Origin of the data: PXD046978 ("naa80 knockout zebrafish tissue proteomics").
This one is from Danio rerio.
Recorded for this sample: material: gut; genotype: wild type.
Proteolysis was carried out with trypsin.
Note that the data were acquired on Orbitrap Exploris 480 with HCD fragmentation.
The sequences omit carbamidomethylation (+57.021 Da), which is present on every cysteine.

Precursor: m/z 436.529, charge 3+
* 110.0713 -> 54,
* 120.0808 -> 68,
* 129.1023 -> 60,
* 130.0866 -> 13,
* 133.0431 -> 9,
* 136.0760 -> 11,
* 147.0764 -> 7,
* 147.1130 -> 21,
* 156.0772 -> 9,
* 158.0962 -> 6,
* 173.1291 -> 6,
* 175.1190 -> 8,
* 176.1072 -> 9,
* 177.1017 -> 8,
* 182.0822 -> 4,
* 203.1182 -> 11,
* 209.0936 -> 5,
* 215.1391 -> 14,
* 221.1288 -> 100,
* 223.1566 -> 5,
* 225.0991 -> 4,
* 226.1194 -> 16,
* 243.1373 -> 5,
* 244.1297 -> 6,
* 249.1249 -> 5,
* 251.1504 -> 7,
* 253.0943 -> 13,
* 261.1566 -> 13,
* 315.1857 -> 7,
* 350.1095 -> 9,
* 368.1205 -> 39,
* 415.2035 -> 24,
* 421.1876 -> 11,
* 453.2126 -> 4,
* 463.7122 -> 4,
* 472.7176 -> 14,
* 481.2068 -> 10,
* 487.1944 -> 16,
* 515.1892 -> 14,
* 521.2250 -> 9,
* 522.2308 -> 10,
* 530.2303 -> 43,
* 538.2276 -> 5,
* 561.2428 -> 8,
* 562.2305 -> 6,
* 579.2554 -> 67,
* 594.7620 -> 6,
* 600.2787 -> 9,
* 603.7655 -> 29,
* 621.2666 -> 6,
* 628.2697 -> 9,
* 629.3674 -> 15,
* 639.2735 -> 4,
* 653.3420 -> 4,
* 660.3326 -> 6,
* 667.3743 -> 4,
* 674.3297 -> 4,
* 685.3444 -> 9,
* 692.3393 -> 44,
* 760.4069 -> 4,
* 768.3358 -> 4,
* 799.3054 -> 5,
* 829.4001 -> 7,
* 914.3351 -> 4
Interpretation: TFDDHLGTCNK (99%)
PTMs: only the fixed ones
Molecular formula: C54H82N16O20S
Share of listed intensity explained: 75%
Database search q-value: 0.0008
Precursor neutral mass: 1306.565 Da
Assignments: a2 at 221.1288, F immonium at 120.0808, y5 at 579.2554, y1-18 at 129.1023, H immonium at 110.0713, y6 at 692.3393, y9^2+ at 530.2303, int(DDH) at 368.1205, y10^2+ at 603.7655, y7^2+ at 415.2035, y1 at 147.1130, y8^2+ at 472.7176, int(FDDH) at 515.1892, y1-17 at 130.0866, y2 at 261.1566, int(DH) at 253.0943, y3 at 421.1876, int(DDHL) at 481.2068, y4 at 522.2308, y9-18^2+ at 521.2250, C(cam) immonium at 133.0431, y5-18 at 561.2428, y7 at 829.4001, int(HL) at 251.1504, y2-17 at 244.1297, y10-18^2+ at 594.7620, y5-17 at 562.2305, b2 at 249.1249, int(HL-28) at 223.1566, y6-18 at 674.3297, int(DH-28) at 225.0991, y8-18^2+ at 463.7122, b7-18 at 768.3358